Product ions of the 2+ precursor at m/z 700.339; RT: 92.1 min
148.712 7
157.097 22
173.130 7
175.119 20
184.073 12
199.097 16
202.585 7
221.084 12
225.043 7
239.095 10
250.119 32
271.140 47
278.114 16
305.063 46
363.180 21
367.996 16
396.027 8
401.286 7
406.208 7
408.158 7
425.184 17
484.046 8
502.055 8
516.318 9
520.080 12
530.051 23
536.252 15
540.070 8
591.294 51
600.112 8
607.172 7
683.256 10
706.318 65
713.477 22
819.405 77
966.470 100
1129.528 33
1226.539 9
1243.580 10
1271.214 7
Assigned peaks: 157.097 [b2] | 175.119 [y1] | 250.119 [NY-CO internal] | 271.140 [b3] | 278.114 [NY internal] | 363.180 [y3] | 425.184 [NYF internal] | 591.294 [y5] | 706.318 [y6] | 819.405 [y7] | 966.470 [y8] | 1129.528 [y9] | 1226.539 [y10-NH3] | 1243.580 [y10]
Sequence: GVNYFLDVEMGR - 0.99
Mods: none
Chemical formula: C62H94N16O19S
Monoisotopic mass: 1398.6602 Da
Matched intensity: 63%
Bond coverage: 8 of 11
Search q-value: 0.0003
Protein's organism: Mus musculus
Residues the ladder does not order: G1-V2, V8-E9, M10-G11

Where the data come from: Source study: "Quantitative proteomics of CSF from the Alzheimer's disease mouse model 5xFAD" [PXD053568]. The sample was taken from Mus musculus. Experimental condition: material: cerebrospinal fluid. Digestion protease: trypsin. The measurements used Q Exactive HF as the mass spectrometer and HCD for fragmentation.